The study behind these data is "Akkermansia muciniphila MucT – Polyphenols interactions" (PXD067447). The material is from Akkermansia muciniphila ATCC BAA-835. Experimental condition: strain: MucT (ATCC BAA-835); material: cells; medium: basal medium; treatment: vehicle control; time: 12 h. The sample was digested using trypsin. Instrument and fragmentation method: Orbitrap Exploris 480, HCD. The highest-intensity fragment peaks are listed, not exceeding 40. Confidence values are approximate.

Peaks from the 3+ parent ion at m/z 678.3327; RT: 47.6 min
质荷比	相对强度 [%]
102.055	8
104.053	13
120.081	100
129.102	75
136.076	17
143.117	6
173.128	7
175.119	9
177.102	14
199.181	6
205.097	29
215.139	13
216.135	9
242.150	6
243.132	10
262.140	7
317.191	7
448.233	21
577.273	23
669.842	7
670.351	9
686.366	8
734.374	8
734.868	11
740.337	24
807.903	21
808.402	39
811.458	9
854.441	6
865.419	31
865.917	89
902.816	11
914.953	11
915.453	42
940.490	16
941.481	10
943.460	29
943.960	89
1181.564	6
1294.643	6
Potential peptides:
- FGVDFERIESLYEMAAR (firm, 99%)
Calculated mass: 2031.9724 Da
Precursor error: +1.9 ppm
Bond coverage: 11 of 16
Protein match: Diaminopimelate decarboxylase (lysA, B2UQ22)
Position in protein: 171-187
Assignments: {"175.12": "y1+", "317.19": "y3+", "448.23": "y4+", "577.27": "y5+", "740.34": "y6+", "669.84": "y11++", "734.37": "y12++", "807.90": "y13++", "865.42": "y14++", "914.95": "y15++", "943.46": "y16++", "205.10": "b2+", "177.10": "a2+", "215.14": "IE-CO internal", "243.13": "IE internal", "102.06": "imm(E)", "104.05": "imm(M)", "120.08": "imm(F)", "136.08": "imm(Y)", "808.40": "y13++ iso1"}